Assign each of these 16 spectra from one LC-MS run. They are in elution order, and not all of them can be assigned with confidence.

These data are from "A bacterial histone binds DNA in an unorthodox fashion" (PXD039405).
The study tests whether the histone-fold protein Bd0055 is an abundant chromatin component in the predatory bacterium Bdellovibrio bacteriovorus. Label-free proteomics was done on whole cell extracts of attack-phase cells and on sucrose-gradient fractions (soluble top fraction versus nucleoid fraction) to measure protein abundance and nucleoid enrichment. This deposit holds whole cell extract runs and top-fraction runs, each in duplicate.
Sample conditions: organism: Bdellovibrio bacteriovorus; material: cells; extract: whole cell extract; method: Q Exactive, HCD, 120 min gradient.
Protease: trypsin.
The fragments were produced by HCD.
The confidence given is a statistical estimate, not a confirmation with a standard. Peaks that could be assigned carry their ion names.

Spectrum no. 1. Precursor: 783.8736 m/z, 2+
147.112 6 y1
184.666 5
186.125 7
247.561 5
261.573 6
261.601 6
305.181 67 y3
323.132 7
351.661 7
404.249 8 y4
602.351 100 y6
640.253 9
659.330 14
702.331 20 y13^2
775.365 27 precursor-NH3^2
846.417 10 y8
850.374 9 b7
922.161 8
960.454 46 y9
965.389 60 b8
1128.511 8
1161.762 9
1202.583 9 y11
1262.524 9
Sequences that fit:
1) YSNGK[+57.0215]NEDPTVGTK (0.70)
Precursor neutral mass: 1565.733 Da

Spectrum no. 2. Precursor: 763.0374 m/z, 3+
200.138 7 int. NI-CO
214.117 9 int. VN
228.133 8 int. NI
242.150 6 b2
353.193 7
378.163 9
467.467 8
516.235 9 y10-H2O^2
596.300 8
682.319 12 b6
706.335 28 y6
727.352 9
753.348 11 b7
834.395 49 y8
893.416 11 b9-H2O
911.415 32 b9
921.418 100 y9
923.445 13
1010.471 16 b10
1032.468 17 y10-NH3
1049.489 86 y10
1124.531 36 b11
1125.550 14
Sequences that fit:
1) LQHSESATGVNIQSGASEESVR via the M+1 peak (0.90)
Monoisotopic mass: 2285.0884 Da | Bonds covered: 10 of 21 | Precursor neutral mass: 2286.090 Da (M+1 peak) | Residues the ladder does not order: L1-Q2, H3-S6, T8-G9, G15-A16, S17-R22

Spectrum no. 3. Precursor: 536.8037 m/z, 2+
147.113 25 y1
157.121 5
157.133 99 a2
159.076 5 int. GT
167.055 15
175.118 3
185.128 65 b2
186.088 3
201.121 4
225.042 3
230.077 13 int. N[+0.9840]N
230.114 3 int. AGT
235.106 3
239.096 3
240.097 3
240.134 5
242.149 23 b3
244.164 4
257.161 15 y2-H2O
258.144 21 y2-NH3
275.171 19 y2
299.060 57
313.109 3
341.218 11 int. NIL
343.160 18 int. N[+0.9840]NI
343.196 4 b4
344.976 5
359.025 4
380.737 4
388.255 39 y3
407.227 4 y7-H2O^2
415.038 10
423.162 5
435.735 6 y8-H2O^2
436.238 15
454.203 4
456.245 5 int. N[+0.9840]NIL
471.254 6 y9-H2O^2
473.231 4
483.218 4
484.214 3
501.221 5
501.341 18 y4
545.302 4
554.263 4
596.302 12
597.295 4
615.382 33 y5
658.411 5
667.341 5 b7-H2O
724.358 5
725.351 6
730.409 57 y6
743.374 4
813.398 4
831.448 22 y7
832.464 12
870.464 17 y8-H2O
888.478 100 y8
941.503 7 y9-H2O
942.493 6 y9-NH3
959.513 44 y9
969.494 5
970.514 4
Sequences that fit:
1) LAGTN[+0.9840]NILQK (0.98)
Monoisotopic mass: 1071.5924 Da | Bonds covered: 9 of 9 | Precursor neutral mass: 1071.593 Da | Residues the ladder does not order: none

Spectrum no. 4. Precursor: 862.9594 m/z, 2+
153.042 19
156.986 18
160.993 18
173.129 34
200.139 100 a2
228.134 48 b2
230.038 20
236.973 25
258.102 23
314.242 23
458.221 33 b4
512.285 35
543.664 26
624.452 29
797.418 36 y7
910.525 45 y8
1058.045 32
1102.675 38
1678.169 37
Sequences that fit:
1) NIETDQILSQAHNLK via the M+1 peak (0.80)
Precursor neutral mass: 1723.904 Da (M+1 peak)

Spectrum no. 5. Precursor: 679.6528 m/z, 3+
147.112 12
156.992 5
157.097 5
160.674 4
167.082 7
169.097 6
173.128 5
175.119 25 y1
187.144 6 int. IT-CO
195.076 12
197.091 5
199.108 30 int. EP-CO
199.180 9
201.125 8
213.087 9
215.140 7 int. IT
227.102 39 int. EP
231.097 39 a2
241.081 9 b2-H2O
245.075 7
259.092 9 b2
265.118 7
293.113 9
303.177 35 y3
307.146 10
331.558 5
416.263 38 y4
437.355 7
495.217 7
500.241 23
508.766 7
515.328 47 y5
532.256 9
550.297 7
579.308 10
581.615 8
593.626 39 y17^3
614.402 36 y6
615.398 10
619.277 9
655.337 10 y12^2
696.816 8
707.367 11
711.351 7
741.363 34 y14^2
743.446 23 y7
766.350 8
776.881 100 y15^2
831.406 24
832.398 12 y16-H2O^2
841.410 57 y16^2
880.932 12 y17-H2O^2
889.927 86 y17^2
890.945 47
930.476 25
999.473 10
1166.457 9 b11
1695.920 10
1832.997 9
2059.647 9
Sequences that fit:
1) EEPEAGDDITSQEVVLGAR plus a sodium ion in place of a proton (+21.982 Da), site not determined (0.90)
Precursor neutral mass: 2035.937 Da

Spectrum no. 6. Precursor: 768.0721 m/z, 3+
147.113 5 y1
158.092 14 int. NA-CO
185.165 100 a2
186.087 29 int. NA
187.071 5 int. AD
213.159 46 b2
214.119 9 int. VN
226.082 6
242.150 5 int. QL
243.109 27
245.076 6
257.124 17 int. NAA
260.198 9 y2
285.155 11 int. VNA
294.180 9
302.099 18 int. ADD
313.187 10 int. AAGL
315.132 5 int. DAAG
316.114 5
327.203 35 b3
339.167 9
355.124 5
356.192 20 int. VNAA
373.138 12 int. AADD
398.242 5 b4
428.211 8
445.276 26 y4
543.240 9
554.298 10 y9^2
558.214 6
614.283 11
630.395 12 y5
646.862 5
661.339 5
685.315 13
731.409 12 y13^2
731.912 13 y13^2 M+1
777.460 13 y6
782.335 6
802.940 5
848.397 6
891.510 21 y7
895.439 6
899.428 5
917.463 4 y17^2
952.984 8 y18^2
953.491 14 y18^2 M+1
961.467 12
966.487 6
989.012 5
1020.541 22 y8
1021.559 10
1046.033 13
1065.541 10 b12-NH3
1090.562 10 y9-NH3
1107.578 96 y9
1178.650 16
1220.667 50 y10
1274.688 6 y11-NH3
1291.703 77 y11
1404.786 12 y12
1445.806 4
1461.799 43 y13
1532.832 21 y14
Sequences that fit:
1) IVNAADDAAGLAISENFK[+57.0215]GQLK (0.75)
Precursor neutral mass: 2301.194 Da

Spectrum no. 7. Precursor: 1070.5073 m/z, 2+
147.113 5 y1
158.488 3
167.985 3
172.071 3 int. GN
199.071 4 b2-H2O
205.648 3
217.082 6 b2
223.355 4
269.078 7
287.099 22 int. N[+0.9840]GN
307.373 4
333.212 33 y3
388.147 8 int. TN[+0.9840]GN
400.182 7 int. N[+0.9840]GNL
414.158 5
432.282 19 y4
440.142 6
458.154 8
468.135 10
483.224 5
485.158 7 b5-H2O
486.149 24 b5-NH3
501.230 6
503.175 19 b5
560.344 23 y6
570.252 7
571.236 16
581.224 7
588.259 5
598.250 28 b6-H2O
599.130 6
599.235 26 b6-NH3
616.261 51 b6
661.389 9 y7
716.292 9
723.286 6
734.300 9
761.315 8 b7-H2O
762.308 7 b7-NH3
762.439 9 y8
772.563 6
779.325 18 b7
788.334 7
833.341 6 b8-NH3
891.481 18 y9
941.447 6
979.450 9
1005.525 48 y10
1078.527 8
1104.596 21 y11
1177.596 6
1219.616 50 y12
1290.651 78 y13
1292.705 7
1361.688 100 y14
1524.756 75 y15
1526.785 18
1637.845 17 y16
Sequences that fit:
1) DTN[+0.9840]GNLYAADVNETTGAVSVK (0.70)
2) DTNGN[+0.9840]LYAADVNETTGAVSVK (0.25)
The doubt is over which residue is modified.
Precursor neutral mass: 2139.000 Da

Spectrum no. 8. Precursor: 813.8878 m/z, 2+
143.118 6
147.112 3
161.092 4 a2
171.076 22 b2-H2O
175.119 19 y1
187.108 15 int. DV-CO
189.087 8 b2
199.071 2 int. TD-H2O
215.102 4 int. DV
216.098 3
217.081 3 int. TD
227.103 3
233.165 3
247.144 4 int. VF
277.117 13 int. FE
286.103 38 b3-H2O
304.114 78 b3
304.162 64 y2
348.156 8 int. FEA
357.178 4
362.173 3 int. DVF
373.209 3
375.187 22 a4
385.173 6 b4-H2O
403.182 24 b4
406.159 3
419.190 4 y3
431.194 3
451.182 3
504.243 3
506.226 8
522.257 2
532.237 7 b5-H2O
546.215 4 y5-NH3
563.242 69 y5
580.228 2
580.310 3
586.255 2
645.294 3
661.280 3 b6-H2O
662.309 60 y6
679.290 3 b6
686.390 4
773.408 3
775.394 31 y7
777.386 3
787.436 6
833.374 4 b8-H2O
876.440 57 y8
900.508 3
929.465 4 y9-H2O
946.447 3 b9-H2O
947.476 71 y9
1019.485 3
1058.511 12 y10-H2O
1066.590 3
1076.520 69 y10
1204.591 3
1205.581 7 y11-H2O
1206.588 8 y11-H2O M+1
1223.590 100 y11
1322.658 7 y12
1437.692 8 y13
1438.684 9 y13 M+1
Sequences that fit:
1) STDVFEATLVGSDER via the M+1 peak (0.99)
Monoisotopic mass: 1624.7580 Da | Bonds covered: 12 of 14 | Precursor neutral mass: 1625.761 Da (M+1 peak) | Residues the ladder does not order: S1-T2, G11-S12

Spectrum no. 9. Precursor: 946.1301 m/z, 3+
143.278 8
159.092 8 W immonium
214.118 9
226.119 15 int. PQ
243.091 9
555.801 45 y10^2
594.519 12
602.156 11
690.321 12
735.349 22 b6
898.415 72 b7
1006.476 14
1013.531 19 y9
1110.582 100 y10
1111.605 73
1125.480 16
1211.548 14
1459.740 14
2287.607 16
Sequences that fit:
1) SVTHFYYPQSTQATNPPVAWADLNK via the M+1 peak (0.55)
Precursor neutral mass: 2835.368 Da (M+1 peak)

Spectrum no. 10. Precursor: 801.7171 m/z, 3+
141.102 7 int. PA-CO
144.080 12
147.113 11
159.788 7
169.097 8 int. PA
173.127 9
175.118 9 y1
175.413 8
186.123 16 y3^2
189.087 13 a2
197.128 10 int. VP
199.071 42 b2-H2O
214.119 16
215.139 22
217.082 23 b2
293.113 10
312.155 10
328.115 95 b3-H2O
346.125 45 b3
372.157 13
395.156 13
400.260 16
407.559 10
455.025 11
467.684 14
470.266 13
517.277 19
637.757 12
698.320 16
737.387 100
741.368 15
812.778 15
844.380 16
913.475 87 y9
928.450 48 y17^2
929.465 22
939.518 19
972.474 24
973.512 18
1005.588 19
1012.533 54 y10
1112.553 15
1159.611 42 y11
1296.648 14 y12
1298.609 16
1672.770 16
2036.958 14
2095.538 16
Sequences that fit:
1) DTEISPAFDEHFVGPASTEVPR via the M+2 peak (0.90)
Monoisotopic mass: 2400.1234 Da | Bonds covered: 9 of 21 | Precursor neutral mass: 2402.129 Da (M+2 peak) | Residues the ladder does not order: D1-T2, I4-S5, P6-E10, G14-E19, V20-P21

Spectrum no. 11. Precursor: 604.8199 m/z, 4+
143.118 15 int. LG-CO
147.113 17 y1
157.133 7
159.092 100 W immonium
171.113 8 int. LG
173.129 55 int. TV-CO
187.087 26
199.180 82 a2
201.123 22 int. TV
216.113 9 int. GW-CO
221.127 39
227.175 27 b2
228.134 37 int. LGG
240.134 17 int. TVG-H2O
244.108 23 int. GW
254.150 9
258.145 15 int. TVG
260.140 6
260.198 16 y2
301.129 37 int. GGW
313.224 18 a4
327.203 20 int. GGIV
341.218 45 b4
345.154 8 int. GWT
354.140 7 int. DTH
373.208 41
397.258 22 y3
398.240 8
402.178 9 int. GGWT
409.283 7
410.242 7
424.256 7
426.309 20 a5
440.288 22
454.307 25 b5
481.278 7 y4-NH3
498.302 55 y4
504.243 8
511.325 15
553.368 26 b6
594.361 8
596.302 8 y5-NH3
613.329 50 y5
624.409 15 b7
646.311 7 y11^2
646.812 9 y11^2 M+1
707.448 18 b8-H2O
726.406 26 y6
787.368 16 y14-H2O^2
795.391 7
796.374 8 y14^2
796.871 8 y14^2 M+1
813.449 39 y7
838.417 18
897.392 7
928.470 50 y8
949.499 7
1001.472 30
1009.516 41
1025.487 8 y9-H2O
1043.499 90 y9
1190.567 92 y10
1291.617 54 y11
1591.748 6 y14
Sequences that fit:
1) LLGGIVATVGGWTFDDSIDTHLK via the M+1 peak (0.99)
Monoisotopic mass: 2414.2482 Da | Bonds covered: 17 of 22 | Precursor neutral mass: 2415.250 Da (M+1 peak) | Residues the ladder does not order: T8-V9, G10-W12

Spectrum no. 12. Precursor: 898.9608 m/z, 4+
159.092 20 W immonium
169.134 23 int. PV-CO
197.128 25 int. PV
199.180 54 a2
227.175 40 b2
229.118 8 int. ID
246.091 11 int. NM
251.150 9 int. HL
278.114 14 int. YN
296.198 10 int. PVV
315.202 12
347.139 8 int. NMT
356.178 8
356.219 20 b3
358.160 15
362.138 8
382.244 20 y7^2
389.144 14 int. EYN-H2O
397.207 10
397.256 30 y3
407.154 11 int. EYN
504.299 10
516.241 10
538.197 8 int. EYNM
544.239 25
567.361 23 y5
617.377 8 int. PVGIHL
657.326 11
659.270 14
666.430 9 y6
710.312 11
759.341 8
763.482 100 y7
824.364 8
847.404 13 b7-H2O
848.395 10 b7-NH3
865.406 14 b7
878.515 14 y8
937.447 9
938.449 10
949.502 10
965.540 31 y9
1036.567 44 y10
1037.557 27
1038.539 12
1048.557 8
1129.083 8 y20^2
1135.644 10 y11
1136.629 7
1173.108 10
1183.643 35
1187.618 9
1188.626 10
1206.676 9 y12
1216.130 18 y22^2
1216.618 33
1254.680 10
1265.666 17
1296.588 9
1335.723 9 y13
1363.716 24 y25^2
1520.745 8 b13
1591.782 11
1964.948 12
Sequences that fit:
1) IIEYNMTPVVSSWEQIDHLEAVASDPVGIHLK via the M+2 peak (0.99)
Monoisotopic mass: 3589.8127 Da | Bonds covered: 16 of 31 | Precursor neutral mass: 3591.814 Da (M+2 peak) | Residues the ladder does not order: Y4-T7, P8-V10, E14-L19, G28-I29, H30-K32

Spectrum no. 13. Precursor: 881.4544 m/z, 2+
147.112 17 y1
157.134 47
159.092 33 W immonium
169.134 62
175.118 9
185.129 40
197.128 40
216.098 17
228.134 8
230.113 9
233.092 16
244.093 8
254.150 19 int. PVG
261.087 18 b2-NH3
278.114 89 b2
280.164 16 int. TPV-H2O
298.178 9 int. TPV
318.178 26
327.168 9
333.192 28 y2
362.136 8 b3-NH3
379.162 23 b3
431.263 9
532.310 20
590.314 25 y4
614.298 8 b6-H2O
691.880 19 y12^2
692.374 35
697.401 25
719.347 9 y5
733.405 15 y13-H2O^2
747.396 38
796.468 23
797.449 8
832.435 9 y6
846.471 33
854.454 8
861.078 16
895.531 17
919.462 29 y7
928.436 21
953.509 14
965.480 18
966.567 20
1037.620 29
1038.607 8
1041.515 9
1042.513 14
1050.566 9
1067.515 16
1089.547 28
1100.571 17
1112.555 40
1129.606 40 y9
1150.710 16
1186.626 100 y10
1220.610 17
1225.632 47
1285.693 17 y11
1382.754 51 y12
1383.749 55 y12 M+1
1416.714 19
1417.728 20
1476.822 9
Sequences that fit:
1) YNTPVGPLSLEWAWK via the M+1 peak (0.99)
Monoisotopic mass: 1759.8934 Da | Bonds covered: 11 of 14 | Precursor neutral mass: 1760.894 Da (M+1 peak) | Residues the ladder does not order: Y1-N2, P7-L8, W12-A13

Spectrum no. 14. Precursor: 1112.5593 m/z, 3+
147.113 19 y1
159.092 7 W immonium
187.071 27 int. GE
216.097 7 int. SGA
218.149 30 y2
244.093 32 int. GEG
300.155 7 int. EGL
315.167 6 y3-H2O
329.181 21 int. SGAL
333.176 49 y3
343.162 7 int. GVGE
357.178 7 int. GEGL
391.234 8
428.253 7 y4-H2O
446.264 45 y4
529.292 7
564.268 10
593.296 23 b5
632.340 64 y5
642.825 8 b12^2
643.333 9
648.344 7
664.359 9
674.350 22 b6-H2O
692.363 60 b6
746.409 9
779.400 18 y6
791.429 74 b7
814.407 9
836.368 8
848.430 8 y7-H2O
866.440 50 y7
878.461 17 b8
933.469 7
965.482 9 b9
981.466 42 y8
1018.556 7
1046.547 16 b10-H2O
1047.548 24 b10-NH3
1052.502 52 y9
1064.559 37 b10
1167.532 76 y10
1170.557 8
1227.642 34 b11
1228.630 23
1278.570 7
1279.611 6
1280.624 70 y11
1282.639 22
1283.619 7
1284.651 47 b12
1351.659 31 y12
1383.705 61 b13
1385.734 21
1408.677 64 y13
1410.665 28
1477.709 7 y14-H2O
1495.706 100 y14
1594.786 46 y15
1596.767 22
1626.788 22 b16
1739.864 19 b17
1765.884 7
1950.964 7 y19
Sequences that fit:
1) KTDTFVVSSVYGVGEGLVSGALDADSFWLDAK via the M+2 peak (0.99)
Monoisotopic mass: 3332.6453 Da | Bonds covered: 25 of 31 | Precursor neutral mass: 3334.656 Da (M+2 peak) | Residues the ladder does not order: K1-F5, G14-G16

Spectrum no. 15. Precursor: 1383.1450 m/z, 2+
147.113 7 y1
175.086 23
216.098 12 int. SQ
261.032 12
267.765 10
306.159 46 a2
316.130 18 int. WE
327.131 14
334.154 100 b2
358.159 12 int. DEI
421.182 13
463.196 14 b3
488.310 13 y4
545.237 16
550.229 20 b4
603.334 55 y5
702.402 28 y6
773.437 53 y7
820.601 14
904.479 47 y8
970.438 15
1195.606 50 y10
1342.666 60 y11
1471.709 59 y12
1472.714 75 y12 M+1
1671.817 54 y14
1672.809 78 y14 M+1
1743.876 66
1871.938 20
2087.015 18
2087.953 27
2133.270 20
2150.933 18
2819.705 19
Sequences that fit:
1) FWESQSQEASLEFYQMAVDEIVK via the M+1 peak (0.98)
Monoisotopic mass: 2763.2738 Da | Bonds covered: 13 of 22 | Precursor neutral mass: 2764.275 Da (M+1 peak) | Residues the ladder does not order: F1-W2, Q5-A9, S10-L11, Y14-Q15, E20-V22

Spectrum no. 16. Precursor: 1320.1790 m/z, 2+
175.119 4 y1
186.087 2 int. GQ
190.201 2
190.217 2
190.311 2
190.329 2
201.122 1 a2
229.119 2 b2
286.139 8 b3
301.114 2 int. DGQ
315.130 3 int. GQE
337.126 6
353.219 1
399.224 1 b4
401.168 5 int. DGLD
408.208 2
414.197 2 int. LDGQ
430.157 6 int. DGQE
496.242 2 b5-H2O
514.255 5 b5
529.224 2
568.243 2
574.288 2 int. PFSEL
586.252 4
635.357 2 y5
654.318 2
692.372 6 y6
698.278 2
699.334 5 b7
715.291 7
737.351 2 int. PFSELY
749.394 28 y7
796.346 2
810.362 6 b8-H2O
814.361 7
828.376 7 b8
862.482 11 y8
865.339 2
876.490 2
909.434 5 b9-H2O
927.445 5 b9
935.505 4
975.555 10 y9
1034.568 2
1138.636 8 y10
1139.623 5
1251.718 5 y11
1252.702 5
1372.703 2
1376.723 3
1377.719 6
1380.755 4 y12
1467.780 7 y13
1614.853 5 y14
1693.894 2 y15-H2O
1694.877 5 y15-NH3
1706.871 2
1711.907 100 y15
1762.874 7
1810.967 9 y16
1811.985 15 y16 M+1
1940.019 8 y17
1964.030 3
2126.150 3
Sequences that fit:
1) IDGLDGQEVPFSELYLLGGPYSLR via the M+1 peak (0.99)
Monoisotopic mass: 2637.3326 Da | Bonds covered: 18 of 23 | Precursor neutral mass: 2638.343 Da (M+1 peak) | Residues the ladder does not order: I1-D2, G6-Q7, P20-L23